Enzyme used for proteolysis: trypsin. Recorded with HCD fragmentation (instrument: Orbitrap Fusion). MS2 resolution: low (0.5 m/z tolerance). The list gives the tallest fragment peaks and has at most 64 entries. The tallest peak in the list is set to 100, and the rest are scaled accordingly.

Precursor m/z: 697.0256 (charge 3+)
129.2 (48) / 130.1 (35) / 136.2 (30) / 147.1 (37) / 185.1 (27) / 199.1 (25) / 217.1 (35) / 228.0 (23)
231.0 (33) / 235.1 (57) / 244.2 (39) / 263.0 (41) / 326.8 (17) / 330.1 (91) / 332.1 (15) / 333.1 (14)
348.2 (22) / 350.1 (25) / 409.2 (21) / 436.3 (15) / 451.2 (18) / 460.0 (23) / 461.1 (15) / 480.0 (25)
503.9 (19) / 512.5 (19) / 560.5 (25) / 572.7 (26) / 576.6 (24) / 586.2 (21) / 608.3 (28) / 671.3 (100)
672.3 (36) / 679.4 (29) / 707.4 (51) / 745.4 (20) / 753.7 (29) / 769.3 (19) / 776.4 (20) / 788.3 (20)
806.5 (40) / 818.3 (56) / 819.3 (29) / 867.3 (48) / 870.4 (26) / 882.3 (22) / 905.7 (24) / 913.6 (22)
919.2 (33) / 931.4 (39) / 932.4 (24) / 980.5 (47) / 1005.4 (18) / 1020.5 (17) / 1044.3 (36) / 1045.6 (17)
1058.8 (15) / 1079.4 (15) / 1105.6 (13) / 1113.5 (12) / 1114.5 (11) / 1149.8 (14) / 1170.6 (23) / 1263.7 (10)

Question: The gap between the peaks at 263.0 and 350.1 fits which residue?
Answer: Taking the difference yields 87.1, in agreement with serine (S), residue mass 87.0.

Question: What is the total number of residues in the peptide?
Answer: It has 18 residues.

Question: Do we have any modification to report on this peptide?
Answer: Nope.

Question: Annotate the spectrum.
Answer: 147.1 is y1 +K, 608.3 is y5, 707.4 is y6 +V, 806.5 is y7 +V, 1020.5 is y9 +TL, 1263.7 is y11 +DQ, 753.7 is y13++ +NK, 263.0 is b2 +FD, 350.1 is b3 +S, 1170.6 is b10, 586.2 is b10++, 129.2 is y1-H2O, 332.1 is b3-H2O, 235.1 is a2

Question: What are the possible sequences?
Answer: FDSFSNKDQTLVVQFSVK
Estimated probability: 0.99

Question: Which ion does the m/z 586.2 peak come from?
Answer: Peak at m/z 586.2, assigned b10++: the first 10 residues (FDSFSNKDQT), charge 2+.

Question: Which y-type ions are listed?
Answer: y1, y5, y6, y7, y9, y11 and y13.

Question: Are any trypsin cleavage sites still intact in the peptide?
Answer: 1 missed, following K7.

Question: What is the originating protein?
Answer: Calreticulin (calr.S, Q7ZXY3), residues 82 to 99; the same sequence is also encoded elsewhere (other genes: 2).